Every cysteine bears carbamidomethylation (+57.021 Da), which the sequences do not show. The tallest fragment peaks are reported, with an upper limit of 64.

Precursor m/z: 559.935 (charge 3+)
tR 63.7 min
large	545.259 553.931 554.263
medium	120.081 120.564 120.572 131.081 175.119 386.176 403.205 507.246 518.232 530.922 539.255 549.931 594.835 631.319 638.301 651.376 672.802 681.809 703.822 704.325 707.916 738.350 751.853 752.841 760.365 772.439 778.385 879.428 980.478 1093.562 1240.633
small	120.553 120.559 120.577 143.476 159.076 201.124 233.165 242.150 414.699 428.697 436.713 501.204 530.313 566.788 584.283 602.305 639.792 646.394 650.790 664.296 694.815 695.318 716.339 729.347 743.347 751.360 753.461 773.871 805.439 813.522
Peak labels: nothing assigned
Rank 1: no peptide assigned
Measured neutral mass: 1676.783 Da

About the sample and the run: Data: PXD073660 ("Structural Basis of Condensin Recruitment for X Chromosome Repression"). Origin (species): Caenorhabditis elegans. Experimental condition: treatment: BS3 cross-linking; dose: 0.5 mM BS3; extract: in-gel trypsin digest of cross-linked bands. Enzyme: trypsin. Run on Orbitrap Ascend.